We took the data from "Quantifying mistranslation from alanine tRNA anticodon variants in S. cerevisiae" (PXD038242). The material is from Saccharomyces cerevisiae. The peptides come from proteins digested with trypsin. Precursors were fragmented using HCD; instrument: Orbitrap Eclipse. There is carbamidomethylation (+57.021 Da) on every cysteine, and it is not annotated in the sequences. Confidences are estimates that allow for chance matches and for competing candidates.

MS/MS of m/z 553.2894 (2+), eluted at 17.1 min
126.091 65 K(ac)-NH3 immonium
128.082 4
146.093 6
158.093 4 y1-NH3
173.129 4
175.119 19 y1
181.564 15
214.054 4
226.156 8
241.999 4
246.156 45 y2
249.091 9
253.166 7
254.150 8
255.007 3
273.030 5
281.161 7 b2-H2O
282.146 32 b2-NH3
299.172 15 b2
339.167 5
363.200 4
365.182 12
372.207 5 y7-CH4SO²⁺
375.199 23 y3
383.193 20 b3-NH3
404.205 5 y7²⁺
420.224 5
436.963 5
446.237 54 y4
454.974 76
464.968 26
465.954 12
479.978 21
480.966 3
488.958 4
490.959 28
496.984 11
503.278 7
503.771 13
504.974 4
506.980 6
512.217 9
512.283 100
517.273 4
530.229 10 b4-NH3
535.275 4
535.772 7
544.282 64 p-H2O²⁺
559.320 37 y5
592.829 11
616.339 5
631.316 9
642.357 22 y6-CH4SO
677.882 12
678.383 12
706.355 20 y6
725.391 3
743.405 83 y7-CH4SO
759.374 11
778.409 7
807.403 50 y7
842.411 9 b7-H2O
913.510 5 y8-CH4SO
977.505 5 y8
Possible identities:
1) QK(ac)TM(ox)IAEAR (0.99)
Mods: acetylation on K2 and oxidation on M4
Elemental formula: C45H80N14O16S
Theoretical neutral mass: 1104.5597 Da
Matched intensity: 54%
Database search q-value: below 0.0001
Protein match: Nucleolar GTP-binding protein 1 (NOG1, Q02892)
Protein positions: 500-508
Organism: Saccharomyces cerevisiae